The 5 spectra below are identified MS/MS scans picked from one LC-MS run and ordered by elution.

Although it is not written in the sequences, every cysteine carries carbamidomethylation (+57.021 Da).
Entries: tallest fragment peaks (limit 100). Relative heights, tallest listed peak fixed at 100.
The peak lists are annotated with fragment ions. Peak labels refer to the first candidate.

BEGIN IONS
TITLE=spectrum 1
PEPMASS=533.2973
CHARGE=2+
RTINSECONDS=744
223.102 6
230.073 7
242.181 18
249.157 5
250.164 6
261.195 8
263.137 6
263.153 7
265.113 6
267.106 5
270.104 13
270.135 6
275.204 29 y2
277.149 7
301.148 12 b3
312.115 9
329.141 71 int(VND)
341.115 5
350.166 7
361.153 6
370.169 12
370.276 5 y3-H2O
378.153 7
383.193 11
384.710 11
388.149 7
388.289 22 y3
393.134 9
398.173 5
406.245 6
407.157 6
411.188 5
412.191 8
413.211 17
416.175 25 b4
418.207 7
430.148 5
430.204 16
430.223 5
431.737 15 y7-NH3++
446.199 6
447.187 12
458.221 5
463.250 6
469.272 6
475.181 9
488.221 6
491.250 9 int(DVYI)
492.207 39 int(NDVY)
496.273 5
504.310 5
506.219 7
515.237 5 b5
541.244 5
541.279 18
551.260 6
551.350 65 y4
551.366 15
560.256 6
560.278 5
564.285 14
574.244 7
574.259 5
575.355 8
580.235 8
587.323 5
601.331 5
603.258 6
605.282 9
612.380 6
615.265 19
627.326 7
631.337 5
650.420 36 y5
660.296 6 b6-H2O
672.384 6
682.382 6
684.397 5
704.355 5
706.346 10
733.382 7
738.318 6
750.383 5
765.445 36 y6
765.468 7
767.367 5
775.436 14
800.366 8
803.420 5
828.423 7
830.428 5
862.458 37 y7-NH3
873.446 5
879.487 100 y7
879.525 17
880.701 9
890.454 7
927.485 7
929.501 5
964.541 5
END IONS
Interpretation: SVNDVYIKK (secure, 99%)
PTMs: none; Precursor mass error: -6.2 ppm; Cleavages seen: 6 of 8

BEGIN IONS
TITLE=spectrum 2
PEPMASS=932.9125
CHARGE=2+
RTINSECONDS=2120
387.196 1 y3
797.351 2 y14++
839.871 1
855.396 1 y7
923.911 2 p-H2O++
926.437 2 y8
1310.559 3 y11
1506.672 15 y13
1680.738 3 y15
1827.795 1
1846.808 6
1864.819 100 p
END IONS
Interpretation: SPSSPVSCHATGFYPDR (probable, 90%)
PTMs: only the fixed ones; Precursor mass error: -5.7 ppm; Cleavages seen: 7 of 16

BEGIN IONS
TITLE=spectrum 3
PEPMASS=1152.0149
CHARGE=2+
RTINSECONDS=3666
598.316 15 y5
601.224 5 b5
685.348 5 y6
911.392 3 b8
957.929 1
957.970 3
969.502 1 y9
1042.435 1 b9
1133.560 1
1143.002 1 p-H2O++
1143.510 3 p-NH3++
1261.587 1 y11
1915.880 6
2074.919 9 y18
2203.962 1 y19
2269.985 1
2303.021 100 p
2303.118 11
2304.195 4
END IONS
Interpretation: VECPDPNVMEYGNISPPQEK (probable, 90%)
PTMs: only the fixed ones; Precursor mass error: -4.1 ppm; Cleavages seen: 8 of 19

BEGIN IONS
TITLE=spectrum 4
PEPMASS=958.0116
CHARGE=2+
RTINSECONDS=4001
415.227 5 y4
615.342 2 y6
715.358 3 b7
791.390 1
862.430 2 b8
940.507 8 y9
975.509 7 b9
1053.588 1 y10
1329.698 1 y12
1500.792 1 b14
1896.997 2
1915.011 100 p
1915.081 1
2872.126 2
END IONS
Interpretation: ALSADKEFIPEVSLPGNK (probable, 90%)
PTMs: none; Precursor mass error: -0.6 ppm; Cleavages seen: 6 of 17

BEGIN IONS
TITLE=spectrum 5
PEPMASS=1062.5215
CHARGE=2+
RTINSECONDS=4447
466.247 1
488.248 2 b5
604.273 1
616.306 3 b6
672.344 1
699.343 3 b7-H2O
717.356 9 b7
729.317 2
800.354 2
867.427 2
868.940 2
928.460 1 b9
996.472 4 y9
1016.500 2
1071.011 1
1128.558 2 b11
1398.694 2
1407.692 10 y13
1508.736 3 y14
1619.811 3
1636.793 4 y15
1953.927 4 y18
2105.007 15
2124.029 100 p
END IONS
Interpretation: GISMVQTPNSLGEQFAGM[Oxidation]IK (probable, 90%)
PTMs: oxidation on M18; Precursor mass error: -5.0 ppm; Cleavages seen: 6 of 19

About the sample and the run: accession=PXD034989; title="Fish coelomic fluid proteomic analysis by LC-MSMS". Proteolytic enzyme: trypsin. Tandem mass spectra were obtained on timsTOF Pro.